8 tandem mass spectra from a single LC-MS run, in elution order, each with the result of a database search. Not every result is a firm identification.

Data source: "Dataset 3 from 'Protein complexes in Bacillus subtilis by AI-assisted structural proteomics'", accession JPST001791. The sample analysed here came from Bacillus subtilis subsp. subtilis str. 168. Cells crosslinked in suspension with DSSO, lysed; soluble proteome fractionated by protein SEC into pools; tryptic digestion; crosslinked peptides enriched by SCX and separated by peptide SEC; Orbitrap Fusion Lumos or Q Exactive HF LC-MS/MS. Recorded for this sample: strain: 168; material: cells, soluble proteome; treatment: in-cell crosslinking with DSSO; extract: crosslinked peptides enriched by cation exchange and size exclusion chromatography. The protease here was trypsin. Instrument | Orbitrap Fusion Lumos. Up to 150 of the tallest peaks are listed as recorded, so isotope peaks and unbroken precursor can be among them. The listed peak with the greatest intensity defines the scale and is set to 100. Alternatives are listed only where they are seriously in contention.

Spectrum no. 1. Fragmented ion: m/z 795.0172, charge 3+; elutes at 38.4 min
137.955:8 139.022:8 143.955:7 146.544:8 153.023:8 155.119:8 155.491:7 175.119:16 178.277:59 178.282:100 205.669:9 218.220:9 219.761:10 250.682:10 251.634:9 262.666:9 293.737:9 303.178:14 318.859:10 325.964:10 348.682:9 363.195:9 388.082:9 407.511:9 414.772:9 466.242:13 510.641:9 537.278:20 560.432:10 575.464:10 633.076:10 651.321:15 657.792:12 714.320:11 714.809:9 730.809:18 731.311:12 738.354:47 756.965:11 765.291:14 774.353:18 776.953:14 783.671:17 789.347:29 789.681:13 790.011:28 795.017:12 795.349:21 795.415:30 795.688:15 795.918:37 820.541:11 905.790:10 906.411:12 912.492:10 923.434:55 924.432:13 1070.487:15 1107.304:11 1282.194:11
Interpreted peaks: 175.12 (y1 +R), 303.18 (y2 +Q), 466.24 (y3 +Y), 537.28 (y4 +A), 651.32 (y5 +N), 738.35 (y6 +S), 923.43 (y8 +GQ), 714.32 (b6), 1070.49 (b9 +ELN), 730.81 (b12^2+ +ENM[Oxidation]), 906.41 (y8-NH3), 789.35 (p-NH3^3+), 795.02 (p^3+), 731.31 (b12^2+ 13C), 789.68 (p-NH3^3+ 13C), 790.01 (p-NH3^3+ 13C2), 795.35 (p^3+ 13C), 795.69 (p^3+ 13C2), 924.43 (y8 13C)
Top hit: GIQYHDELNENM[Oxidation]GQSNAYQR - 0.90

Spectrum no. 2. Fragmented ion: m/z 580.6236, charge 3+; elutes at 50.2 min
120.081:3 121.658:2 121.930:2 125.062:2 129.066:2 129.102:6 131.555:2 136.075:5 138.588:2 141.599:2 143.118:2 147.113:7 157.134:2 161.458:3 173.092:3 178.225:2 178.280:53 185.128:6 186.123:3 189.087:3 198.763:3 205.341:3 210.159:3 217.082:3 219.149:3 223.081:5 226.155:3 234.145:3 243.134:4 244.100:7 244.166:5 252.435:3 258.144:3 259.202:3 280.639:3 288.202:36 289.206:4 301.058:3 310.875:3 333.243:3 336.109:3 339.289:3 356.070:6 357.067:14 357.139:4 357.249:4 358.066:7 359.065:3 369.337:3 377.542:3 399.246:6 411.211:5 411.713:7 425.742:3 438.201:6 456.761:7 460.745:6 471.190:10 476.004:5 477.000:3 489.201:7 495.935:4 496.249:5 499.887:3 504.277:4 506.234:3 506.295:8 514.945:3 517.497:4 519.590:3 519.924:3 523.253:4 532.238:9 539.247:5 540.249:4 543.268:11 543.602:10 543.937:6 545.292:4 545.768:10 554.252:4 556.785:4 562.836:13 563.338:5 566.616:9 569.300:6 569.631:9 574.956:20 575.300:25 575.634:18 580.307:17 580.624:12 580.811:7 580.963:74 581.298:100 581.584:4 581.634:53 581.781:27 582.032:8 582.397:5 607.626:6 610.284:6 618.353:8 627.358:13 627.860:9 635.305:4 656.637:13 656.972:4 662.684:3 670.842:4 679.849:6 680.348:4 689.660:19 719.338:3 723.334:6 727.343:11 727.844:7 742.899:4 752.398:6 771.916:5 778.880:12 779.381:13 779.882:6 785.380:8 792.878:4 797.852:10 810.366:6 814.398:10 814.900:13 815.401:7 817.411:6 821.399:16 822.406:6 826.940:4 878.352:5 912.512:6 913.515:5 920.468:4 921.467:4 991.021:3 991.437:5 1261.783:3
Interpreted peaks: 147.11 (y1 +K), 234.15 (y2 +S), 523.25 (y5 +TGM), 723.33 (y7 +EA), 810.37 (y8 +S), 226.16 (b2 +KP), 817.41 (b7), 129.10 (y1-H2O), 580.62 (p^3+)
Top hit: KPM[Oxidation]TLTELSEATGMSK - 0.85

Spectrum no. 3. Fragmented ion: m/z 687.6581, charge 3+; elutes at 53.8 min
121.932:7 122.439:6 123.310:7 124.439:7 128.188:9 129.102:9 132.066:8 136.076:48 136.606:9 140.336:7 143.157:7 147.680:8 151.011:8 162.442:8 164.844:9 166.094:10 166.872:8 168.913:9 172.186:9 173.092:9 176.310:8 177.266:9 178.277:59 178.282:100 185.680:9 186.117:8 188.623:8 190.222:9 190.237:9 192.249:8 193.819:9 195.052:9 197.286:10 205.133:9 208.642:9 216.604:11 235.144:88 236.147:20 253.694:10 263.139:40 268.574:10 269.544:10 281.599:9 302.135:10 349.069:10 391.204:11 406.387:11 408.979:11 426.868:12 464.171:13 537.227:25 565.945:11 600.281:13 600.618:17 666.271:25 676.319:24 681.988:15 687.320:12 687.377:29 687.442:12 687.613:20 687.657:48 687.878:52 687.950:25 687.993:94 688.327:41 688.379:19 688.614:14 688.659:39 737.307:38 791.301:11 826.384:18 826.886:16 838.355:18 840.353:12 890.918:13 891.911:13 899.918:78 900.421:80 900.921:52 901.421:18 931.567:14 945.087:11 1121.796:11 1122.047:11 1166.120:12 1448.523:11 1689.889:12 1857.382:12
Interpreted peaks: 537.23 (y4), 666.27 (y5 +E), 737.31 (y6 +A), 838.36 (y7 +T), 826.38 (y14^2+), 899.92 (y15^2+ +F), 600.28 (y15^3+), 263.14 (b2 +YV), 890.92 (y15-H2O^2+), 235.14 (a2), 681.99 (p-NH3^3+), 687.66 (p^3+), 302.14 (internal TAE), 136.08 (imm(Y)), 236.15 (a2 13C), 600.62 (y15^3+ 13C), 687.99 (p^3+ 13C), 688.33 (p^3+ 13C2), 688.66 (p^3+ 13C3), 826.89 (y14^2+ 13C), 900.42 (y15^2+ 13C), 900.92 (y15^2+ 13C2), 901.42 (y15^2+ 13C3)
Top hit: YVFC[+71.0371]EKPLATTAEGC[+71.0371]MR - 0.90

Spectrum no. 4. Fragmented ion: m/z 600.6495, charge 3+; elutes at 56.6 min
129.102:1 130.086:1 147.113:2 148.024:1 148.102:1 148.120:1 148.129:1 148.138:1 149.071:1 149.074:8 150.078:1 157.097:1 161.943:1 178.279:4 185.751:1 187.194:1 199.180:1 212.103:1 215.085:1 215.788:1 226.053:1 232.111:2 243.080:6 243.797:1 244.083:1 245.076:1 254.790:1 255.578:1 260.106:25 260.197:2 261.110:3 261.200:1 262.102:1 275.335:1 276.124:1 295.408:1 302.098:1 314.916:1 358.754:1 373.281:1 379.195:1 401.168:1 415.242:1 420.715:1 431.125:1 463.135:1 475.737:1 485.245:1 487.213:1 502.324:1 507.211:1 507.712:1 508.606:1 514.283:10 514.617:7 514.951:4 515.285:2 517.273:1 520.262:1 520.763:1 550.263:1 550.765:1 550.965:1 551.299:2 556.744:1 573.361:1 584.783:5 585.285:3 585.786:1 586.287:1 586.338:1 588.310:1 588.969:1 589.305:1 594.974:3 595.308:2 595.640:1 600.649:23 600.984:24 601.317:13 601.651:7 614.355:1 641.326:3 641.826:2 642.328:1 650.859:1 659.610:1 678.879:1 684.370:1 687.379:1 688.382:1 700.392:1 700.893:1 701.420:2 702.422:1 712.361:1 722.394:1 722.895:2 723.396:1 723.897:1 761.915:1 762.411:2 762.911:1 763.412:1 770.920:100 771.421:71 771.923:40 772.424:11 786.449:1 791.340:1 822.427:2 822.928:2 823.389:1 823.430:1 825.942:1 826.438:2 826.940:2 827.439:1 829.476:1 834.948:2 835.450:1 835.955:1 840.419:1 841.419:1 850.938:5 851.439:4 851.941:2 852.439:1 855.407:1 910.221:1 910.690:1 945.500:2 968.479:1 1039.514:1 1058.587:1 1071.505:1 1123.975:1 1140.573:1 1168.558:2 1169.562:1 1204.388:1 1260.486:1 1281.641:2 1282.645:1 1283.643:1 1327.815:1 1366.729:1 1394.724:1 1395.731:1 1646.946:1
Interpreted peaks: 147.11 (y1 +K), 260.20 (y2 +I), 373.28 (y3 +L), 502.32 (y4 +E), 573.36 (y5 +A), 701.42 (y7 +GA), 829.48 (y8 +Q), 415.24 (y8^2+), 614.36 (y11^2+ +REL), 678.88 (y12^2+ +E), 722.39 (y13^2+ +S), 770.92 (y14^2+ +P), 514.28 (y14^3+), 834.95 (y15^2+ +Q), 260.11 (b2 +MQ), 550.26 (b9^2+), 129.10 (y1-H2O), 130.09 (y1-NH3), 761.92 (y14-H2O^2+), 762.41 (y14-NH3^2+), 825.94 (y15-H2O^2+), 826.44 (y15-NH3^2+), 243.08 (b2-NH3), 232.11 (a2), 594.97 (p-NH3^3+), 600.65 (p^3+), 712.36 (internal PSEREL), 244.08 (b2-NH3 13C), 261.11 (b2 13C), 261.20 (y2 13C), 514.62 (y14^3+ 13C), 514.95 (y14^3+ 13C2), 515.29 (y14^3+ 13C3), 550.77 (b9^2+ 13C), 595.31 (p-NH3^3+ 13C), 595.64 (p-NH3^3+ 13C2), 600.98 (p^3+ 13C), 601.32 (p^3+ 13C2), 601.65 (p^3+ 13C3), 702.42 (y7 13C), 762.91 (y14-NH3^2+ 13C), 763.41 (y14-NH3^2+ 13C2), 771.42 (y14^2+ 13C), 771.92 (y14^2+ 13C2), 772.42 (y14^2+ 13C3), 826.94 (y15-NH3^2+ 13C), 827.44 (y15-NH3^2+ 13C2), 835.45 (y15^2+ 13C), 835.96 (y15^2+ 13C2)
Top hit: MQPSERELQGAAELIK - 0.90

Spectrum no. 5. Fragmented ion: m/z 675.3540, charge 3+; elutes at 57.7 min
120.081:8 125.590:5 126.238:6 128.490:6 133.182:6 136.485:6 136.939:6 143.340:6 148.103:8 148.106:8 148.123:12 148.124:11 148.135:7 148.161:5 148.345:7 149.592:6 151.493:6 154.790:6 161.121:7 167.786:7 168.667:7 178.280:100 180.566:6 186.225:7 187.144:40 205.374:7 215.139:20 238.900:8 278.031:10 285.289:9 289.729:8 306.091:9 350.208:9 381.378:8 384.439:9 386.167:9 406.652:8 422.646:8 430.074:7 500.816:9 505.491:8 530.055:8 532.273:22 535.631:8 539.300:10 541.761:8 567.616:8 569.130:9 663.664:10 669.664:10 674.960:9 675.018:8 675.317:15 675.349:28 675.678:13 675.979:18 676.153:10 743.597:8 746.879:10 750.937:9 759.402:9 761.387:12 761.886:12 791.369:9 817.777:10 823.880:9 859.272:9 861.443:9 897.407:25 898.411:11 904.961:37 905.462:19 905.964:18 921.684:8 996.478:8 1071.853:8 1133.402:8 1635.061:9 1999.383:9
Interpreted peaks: no ion series assigned
Top hit: unidentified

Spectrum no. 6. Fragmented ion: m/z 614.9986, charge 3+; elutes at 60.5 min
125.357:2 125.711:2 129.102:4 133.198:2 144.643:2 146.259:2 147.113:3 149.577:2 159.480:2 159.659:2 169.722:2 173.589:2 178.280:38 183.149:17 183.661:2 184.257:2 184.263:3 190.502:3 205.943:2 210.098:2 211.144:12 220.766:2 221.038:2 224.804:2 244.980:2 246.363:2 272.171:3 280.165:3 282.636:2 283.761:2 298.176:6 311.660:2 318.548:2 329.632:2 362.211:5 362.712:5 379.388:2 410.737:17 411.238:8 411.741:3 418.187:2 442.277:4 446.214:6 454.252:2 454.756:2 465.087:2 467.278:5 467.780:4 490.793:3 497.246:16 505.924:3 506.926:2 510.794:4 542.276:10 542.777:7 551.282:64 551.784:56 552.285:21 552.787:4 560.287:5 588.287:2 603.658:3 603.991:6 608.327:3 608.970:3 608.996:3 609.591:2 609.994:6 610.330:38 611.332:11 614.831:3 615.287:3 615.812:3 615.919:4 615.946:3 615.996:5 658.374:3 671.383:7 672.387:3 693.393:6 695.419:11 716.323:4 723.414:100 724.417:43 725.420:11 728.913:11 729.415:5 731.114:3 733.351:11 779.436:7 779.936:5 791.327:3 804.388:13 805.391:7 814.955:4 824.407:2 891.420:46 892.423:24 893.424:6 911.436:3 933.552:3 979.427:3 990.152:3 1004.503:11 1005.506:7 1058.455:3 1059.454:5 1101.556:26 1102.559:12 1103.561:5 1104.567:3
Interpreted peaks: no ion series assigned
Top hit: no peptide assigned

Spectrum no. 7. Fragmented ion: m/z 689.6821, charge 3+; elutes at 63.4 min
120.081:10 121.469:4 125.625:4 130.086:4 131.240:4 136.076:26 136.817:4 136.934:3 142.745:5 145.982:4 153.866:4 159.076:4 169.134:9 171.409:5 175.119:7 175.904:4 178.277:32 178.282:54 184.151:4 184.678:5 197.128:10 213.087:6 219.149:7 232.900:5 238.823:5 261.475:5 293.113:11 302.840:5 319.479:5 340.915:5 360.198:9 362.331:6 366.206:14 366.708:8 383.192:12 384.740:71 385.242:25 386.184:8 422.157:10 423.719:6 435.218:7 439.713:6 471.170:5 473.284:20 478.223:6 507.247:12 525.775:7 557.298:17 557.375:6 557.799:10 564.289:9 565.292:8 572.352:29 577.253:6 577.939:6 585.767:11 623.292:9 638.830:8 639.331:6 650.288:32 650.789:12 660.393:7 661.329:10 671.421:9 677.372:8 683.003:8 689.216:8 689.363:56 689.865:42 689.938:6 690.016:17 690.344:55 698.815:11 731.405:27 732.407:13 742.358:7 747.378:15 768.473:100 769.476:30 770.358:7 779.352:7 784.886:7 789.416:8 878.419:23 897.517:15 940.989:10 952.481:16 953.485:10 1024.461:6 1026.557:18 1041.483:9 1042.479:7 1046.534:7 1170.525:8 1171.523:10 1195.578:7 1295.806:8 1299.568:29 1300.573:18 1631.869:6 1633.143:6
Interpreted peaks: 175.12 (y1 +R), 360.20 (y3 +QG), 473.28 (y4 +L), 572.35 (y5 +V), 671.42 (y6 +V), 768.47 (y7 +P), 384.74 (y7^2+), 897.52 (y8 +E), 1026.56 (y9 +E), 940.99 (y16^2+), 779.35 (b7), 878.42 (b8 +V), 439.71 (b8^2+), 1041.48 (b9 +Y), 1170.53 (b10 +E), 585.77 (b10^2+), 1299.57 (b11 +E), 650.29 (b11^2+), 698.82 (b12^2+ +P), 1024.46 (b9-NH3), 577.25 (b10-NH3^2+), 159.08 (a2), 169.13 (internal PV-CO), 197.13 (internal PV), 293.11 (internal YE), 422.16 (internal YEE), 136.08 (imm(Y)), 385.24 (y7^2+ 13C), 650.79 (b11^2+ 13C), 769.48 (y7 13C), 1042.48 (b9 13C), 1171.52 (b10 13C), 1300.57 (b11 13C)
Top hit: GEPLHMNVYEEPVVLQGR - 0.99

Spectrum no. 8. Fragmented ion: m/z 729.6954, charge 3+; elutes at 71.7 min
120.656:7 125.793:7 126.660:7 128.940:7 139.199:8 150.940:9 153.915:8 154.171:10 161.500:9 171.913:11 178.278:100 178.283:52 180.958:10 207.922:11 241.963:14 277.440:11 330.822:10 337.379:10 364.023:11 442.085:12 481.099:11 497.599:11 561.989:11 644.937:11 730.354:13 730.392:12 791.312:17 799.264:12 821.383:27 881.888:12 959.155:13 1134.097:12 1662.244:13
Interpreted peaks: no ion series assigned
Top hit: unidentified